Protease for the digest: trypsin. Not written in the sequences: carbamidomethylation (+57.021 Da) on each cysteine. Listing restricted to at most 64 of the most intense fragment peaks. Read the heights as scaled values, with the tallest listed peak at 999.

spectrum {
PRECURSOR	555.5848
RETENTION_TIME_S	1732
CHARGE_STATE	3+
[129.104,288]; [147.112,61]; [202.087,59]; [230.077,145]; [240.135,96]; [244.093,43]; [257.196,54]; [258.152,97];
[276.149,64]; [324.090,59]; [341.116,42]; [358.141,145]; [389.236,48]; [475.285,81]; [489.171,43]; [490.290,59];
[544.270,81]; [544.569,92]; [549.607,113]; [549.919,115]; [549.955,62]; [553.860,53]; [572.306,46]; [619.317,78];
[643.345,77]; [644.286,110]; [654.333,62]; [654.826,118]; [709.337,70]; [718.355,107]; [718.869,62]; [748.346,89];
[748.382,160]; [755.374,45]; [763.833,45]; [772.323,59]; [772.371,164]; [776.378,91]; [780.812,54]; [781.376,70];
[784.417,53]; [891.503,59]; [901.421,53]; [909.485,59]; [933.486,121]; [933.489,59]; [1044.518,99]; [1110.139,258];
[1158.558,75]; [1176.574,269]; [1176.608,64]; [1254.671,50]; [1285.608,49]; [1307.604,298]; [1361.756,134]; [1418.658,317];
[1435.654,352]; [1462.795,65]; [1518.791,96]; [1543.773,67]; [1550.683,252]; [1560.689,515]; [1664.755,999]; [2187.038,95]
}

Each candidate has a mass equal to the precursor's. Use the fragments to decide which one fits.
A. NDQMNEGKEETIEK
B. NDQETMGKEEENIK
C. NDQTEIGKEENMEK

A, i.e. NDQMNEGKEETIEK.

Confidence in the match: 99%
Matched peaks: 1435.65 y12 | 1418.66 y12-NH3 | 1307.60 y11 | 1176.57 y10 | 1550.68 y13 | 748.38 y6 | 230.08 b2 | 358.14 b3 | 549.92 precursor-NH3+++ | 1044.52 y9-H2O | 1158.56 y10-H2O | 709.34 y12-H2O++ | 147.11 y1 | 933.49 y8 | 490.29 y4 | 389.24 y3 | 489.17 b4 | 341.12 b3-NH3